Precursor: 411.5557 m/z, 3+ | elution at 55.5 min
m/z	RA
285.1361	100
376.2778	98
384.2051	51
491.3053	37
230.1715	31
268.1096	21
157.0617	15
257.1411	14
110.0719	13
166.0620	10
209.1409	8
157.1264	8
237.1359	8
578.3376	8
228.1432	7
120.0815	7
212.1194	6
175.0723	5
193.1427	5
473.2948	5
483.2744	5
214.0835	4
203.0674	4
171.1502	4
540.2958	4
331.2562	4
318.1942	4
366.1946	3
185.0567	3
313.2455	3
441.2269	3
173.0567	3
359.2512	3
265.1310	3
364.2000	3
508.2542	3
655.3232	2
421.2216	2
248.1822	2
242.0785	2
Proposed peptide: FHVVGDSDK[TMT6plex] (secure, 99%)
Modified residues: a TMT 6/10/11-plex tag on K9
Theoretical neutral mass: 1231.6400 Da
Error: +4.3 ppm
Matched intensity: 79%
Bonds covered: 7 of 8
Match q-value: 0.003
Taxon: Desulfitobacterium hafniense
Observed mass: 1231.645 Da
Stretches of unproven order: F1-H2
Peak labels:
110.07	immonium H
120.08	immonium F
173.06	internal-GD
175.07	internal-DS-CO
185.06	internal-DS-H2O
203.07	internal-DS
209.14	internal-HV-CO
230.17	whole tag
237.14	internal-HV
257.14	a2+
285.14	b2+
359.25	y1-NH3+
366.19	b3-H2O+
376.28	y1+
384.21	b3+
473.29	y2-H2O+
483.27	b4+
491.31	y2+
540.30	b5+
578.34	y3+
655.32	b6+

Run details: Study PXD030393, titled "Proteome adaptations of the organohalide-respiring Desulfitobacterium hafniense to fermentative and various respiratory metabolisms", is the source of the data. Organism(s): Desulfitobacterium hafniense DCB-2. Experimental condition: strain: DCB-2; material: cells; extract: OFF-Gel peptide fraction; fraction: 04. Cleaved with trypsin. Recorded with HCD fragmentation (instrument: Orbitrap Fusion Lumos).